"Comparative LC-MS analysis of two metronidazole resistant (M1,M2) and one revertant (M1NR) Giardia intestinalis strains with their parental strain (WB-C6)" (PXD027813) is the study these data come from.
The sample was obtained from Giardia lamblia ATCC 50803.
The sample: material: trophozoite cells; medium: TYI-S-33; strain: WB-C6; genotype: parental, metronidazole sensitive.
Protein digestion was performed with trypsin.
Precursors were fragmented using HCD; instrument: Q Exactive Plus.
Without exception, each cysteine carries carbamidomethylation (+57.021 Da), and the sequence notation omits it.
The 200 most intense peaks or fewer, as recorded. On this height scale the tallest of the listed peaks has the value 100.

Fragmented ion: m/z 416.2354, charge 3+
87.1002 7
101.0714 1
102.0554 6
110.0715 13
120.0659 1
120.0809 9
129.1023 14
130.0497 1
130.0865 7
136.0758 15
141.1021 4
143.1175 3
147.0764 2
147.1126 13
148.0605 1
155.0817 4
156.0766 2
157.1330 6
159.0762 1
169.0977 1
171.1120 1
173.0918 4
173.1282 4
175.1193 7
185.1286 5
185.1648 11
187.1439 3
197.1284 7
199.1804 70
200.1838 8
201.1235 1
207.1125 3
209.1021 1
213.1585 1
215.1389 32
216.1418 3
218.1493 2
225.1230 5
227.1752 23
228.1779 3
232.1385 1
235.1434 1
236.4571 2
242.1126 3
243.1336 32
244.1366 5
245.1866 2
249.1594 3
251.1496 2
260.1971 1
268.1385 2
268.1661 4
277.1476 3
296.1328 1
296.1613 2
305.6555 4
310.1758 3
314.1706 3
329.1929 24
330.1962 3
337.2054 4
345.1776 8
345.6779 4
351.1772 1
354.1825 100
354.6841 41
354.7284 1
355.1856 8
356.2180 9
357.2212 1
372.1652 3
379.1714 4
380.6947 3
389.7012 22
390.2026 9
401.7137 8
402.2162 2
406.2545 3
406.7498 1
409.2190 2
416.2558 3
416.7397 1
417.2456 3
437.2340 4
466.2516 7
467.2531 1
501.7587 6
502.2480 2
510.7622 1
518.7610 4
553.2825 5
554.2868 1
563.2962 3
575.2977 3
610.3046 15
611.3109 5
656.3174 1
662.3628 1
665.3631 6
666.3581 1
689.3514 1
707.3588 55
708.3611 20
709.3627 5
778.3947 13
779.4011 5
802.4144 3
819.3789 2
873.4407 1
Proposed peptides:
#1 LLELAPGSHPGR	99%
PTMs: none | Elemental formula: C55H91N17O16 | Monoisotopic mass: 1245.6830 Da | Mass error: +1.1 ppm | Explained intensity: 76% | Protein match: Large ribosomal subunit protein uL4 (GL50803_0017547, A8B7H8) | Protein's organism: Giardia intestinalis | Neutral mass: 1245.684 Da | Order taken from the database: none
Explained peaks: 354.1825 y7(2+); 199.1804 a2; 707.3588 y7; 354.6841 y7(2+) isotope; 243.1336 internal-LE; 215.1389 internal-LE-28; 329.1929 y3; 227.1752 b2; 389.7012 y8(2+); 708.3611 y7 isotope; 610.3046 y6; 110.0715 H immonium; 778.3947 y8; 390.2026 y8(2+) isotope; 356.2180 b3; 200.1838 a2 isotope; 345.1776 y7-18(2+); 355.1856 y7(2+) 2nd isotope; 466.2516 y4; 175.1193 y1; 102.0554 E immonium; 501.7587 y10-18(2+); 157.1330 internal-LA-28; 611.3109 y6 isotope; 779.4011 y8 isotope; 185.1286 internal-LA; 709.3627 y7 2nd isotope; 225.1230 internal-LE-18; 553.2825 y5; 244.1366 internal-LE isotope; 305.6555 y6(2+); 379.1714 internal-PGSH; 141.1021 internal-AP-28; 437.2340 y9-18(2+); 155.0817 internal-PG; 345.6779 y7-18(2+) isotope; 228.1779 b2 isotope; 216.1418 internal-LE-28 isotope; 330.1962 y3 isotope; 314.1706 internal-ELA; 277.1476 y5(2+); 380.6947 y8-18(2+); 242.1126 internal-PGS; 268.1385 y5-18(2+); 296.1613 internal-ELA-18; 502.2480 y10-17(2+); 169.0977 internal-AP; 357.2212 b3 isotope; 554.2868 y5 isotope; 510.7622 y10(2+); 467.2531 y4 isotope; 689.3514 y7-18; 232.1385 y2